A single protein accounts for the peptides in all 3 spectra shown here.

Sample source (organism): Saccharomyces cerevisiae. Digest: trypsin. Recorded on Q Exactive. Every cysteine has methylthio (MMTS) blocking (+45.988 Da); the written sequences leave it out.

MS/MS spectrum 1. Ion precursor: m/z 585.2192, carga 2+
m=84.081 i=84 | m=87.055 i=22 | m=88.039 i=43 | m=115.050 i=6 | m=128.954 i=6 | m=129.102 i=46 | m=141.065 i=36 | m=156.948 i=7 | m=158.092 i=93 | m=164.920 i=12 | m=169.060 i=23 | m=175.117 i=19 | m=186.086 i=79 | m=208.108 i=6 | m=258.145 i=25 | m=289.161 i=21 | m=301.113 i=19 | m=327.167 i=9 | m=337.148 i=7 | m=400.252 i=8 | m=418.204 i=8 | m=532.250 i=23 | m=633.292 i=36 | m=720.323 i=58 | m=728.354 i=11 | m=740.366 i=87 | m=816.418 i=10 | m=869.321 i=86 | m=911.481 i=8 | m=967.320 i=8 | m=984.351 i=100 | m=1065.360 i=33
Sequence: NADCSTNENR
Assignment confidence: almost certain
Fragment annotation: [(984.351, "y_8"), (158.092, "a_2"), (869.321, "y_7"), (186.086, "b_2"), (720.323, "y_6"), (88.039, "D immonium"), (633.292, "y_5"), (169.060, "b_2-NH3"), (532.250, "y_4"), (87.055, "a_1"), (289.161, "y_2"), (301.113, "b_3"), (175.117, "y_1"), (967.320, "y_8-NH3"), (418.204, "y_3")]

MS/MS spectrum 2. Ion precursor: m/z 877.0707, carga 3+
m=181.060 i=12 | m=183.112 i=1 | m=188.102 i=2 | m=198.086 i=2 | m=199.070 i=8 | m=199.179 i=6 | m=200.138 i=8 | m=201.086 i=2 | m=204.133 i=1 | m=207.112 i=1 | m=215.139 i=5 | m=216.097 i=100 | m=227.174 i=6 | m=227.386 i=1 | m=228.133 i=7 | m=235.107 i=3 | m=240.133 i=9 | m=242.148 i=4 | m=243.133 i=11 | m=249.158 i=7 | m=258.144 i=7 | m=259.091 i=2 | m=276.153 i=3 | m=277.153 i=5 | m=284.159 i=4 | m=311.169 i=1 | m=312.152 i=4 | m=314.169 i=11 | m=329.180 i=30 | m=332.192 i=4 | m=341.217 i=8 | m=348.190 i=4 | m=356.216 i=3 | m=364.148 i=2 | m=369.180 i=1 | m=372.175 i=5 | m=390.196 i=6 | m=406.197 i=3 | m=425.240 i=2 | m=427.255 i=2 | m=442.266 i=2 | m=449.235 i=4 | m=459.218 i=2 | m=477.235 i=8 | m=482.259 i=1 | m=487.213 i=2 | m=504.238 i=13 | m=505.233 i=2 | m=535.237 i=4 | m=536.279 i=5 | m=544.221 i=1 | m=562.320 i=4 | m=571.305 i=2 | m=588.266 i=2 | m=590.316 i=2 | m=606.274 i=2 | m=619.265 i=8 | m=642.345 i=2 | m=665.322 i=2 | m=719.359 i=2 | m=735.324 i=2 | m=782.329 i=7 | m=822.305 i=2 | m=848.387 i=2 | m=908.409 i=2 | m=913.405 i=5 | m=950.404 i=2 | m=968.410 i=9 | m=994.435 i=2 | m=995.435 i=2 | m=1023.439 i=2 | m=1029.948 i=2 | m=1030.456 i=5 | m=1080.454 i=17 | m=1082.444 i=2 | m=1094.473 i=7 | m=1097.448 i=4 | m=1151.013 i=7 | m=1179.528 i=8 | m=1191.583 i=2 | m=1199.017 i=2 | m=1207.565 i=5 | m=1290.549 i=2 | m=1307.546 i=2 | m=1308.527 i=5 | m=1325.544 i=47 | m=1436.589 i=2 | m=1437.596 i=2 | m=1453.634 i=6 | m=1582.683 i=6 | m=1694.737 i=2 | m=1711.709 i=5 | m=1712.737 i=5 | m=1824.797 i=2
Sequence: SQILEAYLEEKPMEWYDNNEK
Assignment confidence: highly likely
Fragment annotation: [(216.097, "b_2"), (1325.544, "y_10"), (329.180, "b_3"), (504.238, "y_4"), (243.133, "int(LE)"), (314.169, "int(LEA)"), (968.410, "y_7"), (477.235, "int(LEAY)"), (619.265, "y_5"), (199.070, "b_2-NH3"), (782.329, "y_6"), (1151.013, "y_18 2+"), (249.158, "int(YL-CO)"), (1094.473, "y_17 2+"), (258.144, "y_2-H2O"), (390.196, "y_3"), (1453.634, "y_11"), (227.174, "int(IL)"), (1582.683, "y_12"), (199.179, "int(IL-CO)"), (1207.565, "y_19 2+"), (1308.527, "y_10-NH3"), (1711.709, "y_13"), (277.153, "int(YL)"), (215.139, "int(LE-CO)"), (372.175, "int(LEE)"), (1030.456, "y_16 2+ M+1"), (1097.448, "y_8"), (242.148, "int(QI)"), (348.190, "int(AYL)"), (535.237, "int(YLEE)"), (312.152, "b_3-NH3"), (235.107, "int(AY)"), (406.197, "int(YLE)"), (276.153, "y_2"), (356.216, "int(ILE)"), (427.255, "int(ILEA)"), (642.345, "b_6"), (442.266, "b_4"), (1307.546, "y_10-H2O"), (1824.797, "y_14"), (364.148, "int(EAY)"), (1029.948, "y_16 2+"), (822.305, "int(PMEWYD)"), (259.091, "int(EE)"), (487.213, "y_4-NH3"), (198.086, "b_2-H2O"), (425.240, "b_4-NH3"), (1437.596, "y_11-NH3 M+1"), (1436.589, "y_11-NH3"), (571.305, "b_5"), (201.086, "int(EA)"), (188.102, "a_2"), (994.435, "y_15 2+"), (950.404, "y_7-H2O"), (544.221, "int(PMEW)"), (207.112, "int(AY-CO)"), (311.169, "b_3-H2O")]

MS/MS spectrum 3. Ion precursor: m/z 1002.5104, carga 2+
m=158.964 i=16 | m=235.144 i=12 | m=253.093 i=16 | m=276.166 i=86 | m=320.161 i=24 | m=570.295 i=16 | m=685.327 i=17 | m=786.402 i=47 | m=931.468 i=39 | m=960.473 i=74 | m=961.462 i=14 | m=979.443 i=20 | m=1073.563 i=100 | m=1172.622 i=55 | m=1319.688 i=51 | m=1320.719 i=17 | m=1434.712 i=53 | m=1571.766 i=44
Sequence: YVGIHDFVISSPQGLDTR
Assignment confidence: almost certain
Fragment annotation: [(1073.563, "y_10"), (276.166, "y_2"), (960.473, "y_9"), (1172.622, "y_11"), (1434.712, "y_13"), (1319.688, "y_12"), (786.402, "y_7"), (1571.766, "y_14"), (931.468, "b_8"), (320.161, "b_3"), (685.327, "b_6"), (253.093, "int(HD)"), (570.295, "b_5"), (235.144, "a_2")]

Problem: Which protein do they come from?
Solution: Alpha-factor-transporting ATPase (STE6, P12866).

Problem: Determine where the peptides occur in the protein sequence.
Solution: SQILEAYLEEKPMEWYDNNEK (109-129), NADCSTNENR (463-472), YVGIHDFVISSPQGLDTR (1167-1184).

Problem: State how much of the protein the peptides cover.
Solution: 49 of 1290 residues (4%).